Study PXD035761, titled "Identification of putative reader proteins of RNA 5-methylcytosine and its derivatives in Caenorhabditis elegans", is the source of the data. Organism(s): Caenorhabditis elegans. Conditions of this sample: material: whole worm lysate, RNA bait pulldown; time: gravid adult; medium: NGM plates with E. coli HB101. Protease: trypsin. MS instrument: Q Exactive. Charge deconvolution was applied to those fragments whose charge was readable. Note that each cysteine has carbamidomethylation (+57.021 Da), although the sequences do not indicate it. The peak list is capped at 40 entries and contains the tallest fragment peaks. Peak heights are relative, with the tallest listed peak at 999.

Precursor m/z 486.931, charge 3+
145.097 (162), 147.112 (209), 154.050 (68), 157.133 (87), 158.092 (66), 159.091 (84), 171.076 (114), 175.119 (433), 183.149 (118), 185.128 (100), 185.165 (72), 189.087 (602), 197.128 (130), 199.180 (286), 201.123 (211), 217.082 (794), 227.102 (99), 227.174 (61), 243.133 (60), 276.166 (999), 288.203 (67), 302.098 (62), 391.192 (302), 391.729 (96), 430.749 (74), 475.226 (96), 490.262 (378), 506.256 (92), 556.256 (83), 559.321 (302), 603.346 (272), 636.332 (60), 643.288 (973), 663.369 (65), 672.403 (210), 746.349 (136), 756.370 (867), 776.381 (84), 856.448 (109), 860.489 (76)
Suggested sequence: LKPEATSELVDTR
Confidence in the match: very likely
Next best: nothing close
Modifications: none; Monoisotopic mass: 1457.7726 Da; Backbone bonds with an ion: 5 of 12; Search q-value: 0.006; From protein: DNA repair and recombination protein RAD54-like (csb-1, Q93781); Location: 158-170
Interpreted peaks: 158.092 is y1-NH3, 175.119 is y1, 276.166 is y2, 391.192 is y3, 490.262 is y4, 603.346 is y5, 856.448 is b8